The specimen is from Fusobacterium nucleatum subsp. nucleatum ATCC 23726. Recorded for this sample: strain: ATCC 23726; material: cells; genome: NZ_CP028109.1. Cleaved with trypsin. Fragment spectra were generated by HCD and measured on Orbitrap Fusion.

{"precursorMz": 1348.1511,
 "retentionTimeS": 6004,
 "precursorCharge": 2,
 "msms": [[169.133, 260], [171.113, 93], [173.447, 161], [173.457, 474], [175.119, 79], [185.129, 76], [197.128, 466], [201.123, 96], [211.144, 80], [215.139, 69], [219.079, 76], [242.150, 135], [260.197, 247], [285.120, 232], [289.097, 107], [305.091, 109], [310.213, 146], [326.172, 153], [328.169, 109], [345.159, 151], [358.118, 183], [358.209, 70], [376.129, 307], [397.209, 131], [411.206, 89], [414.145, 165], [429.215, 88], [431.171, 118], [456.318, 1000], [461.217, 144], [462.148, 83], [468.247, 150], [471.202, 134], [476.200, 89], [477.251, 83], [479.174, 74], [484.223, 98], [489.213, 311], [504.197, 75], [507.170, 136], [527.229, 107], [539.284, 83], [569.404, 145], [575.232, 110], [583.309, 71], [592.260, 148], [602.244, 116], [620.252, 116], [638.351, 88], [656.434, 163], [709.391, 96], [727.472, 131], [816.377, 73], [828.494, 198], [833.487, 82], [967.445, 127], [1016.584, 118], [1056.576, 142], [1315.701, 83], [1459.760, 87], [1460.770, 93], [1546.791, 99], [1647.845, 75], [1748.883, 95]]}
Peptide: MSGC[+57.0215]ALPVMTTSGSGNQGMTASLPVIK
Confidence in the match: 0.99
Runners-up: none
Chemical formula: C111H191N31O38S4
Monoisotopic mass: 2694.2849 Da
Error: +1.0 ppm
Bond coverage: 15 of 26
Stretches of unproven order: M1-S2, G3-A5, P7-V8, G13-S14, G15-Q17, G18-T20, P24-V25, I26-K27
Marked peaks:
- 260.197: y2
- 456.318: y4
- 569.404: y5
- 656.434: y6
- 727.472: y7
- 1016.584: y10
- 1315.701: y13
- 1459.760: y15
- 1546.791: y16
- 1647.845: y17
- 1748.883: y18
- 219.079: b2
- 507.170: b5
- 620.252: b6
- 816.377: b8
- 602.244: b6-H2O
- 479.174: a5
- 592.260: a6
- 289.097: internal-GC[+57.0215]A
- 305.091: internal-SGC[+57.0215]
- 310.213: internal-LPV
- 328.169: internal-PVM
- 345.159: internal-C[+57.0215]AL
- 376.129: internal-SGC[+57.0215]A
- 429.215: internal-PVMT
- 431.171: internal-NQGM
- 1460.770: y15 M+1